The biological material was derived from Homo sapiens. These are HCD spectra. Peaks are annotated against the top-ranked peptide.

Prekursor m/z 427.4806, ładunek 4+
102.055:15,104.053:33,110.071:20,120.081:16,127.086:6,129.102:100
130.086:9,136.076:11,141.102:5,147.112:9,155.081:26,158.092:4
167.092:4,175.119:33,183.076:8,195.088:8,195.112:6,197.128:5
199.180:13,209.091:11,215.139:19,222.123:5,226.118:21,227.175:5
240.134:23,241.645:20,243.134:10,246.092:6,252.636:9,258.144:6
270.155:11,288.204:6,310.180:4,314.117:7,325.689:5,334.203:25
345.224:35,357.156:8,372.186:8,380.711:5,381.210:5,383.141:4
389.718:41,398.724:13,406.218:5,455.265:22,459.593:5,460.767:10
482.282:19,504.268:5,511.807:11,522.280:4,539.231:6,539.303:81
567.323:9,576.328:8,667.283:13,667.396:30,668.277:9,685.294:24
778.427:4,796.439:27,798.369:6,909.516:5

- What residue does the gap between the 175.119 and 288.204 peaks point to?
  Peak-to-peak difference 113.085; matches leucine or isoleucine (L/I), residue mass 113.084.

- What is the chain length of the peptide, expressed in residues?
  The peptide has 15 residues.

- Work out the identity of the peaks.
  175.119,y1+ +R
288.204,y2+ +I
345.224,y3+ +G
482.282,y4+ +H
241.645,y4++
539.303,y5+ +G
270.155,y5++
667.396,y6+ +K
334.203,y6++
796.439,y7+ +E
398.724,y7++
909.516,y8+ +I
455.265,y8++
511.807,y9++ +L
576.328,y10++ +E
183.076,b2+ +[Gln->pyro-Glu]-QA
314.117,b3+ +M
685.294,b6+ +NKE
158.092,y1-NH3+
522.280,y5-NH3+
325.689,y6-NH3++
778.427,y7-H2O+
389.718,y7-H2O++
567.323,y10-H2O++
539.231,b5-NH3+
667.283,b6-H2O+
155.081,a2+
167.092,GH-CO internal
195.088,GH internal
199.180,LI-CO internal
215.139,EL-CO internal
227.175,LI internal
240.134,KE-H2O internal
243.134,EL internal
246.092,MN internal
258.144,KE internal
372.186,NKE internal
102.055,Imm-E
104.053,Imm-M
110.071,Imm-H

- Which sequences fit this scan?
  [Gln->pyro-Glu]-QAMNKELIEKGHGIR
Certainty: 99%

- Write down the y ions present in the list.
  y1, y2, y3, y4, y5, y6, y7, y8, y9 and y10.

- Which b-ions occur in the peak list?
  b2, b3 and b6.